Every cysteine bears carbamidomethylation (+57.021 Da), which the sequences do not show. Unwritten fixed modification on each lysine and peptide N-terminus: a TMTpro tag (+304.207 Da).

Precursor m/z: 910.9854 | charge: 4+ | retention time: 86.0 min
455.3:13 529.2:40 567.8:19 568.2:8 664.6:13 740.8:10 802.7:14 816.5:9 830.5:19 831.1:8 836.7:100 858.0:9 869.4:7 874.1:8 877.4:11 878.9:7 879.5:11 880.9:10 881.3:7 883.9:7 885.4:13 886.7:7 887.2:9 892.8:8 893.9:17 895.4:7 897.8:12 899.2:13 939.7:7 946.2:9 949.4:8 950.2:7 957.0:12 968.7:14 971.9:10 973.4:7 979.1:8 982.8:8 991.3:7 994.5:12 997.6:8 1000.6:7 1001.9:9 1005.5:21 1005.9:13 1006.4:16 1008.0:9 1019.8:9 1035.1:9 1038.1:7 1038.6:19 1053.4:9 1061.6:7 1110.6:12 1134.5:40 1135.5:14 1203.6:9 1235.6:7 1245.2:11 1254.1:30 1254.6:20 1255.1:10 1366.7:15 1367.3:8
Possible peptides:
#1 HKDFCNNLVTTAPLWTPQPPADPGSLR (highly likely)
Mods: only the fixed ones
Elemental formula: C151[13C]14H256N40[15N]4O46S
Precursor neutral mass: 3639.912 Da
Matched peaks: 455.3 is y9^2, 529.2 is y5, 567.8 is y11^2, 816.5 is y15^2, 836.7 is b16^3, 1005.5 is b12^2, 1110.6 is b14^2, 1134.5 is y11, 1135.5 is y11 13C, 1203.6 is b15^2, 1235.6 is y12, 1254.1 is b16^2, 1366.7 is b18^2

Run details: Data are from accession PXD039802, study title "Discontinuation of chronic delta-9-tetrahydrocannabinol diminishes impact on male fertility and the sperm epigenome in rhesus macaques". The sample analysed here came from Macaca mulatta. The sample: run type: fraction series; material: seminal fluid; mixed conditions: pre-THC, moderate THC, heavy THC and post-discontinuation samples plus pooled reference. Protease for the digest: trypsin. Acquisition was done on Orbitrap Fusion. Fragments were measured at unit resolution, so match them within 0.5 m/z.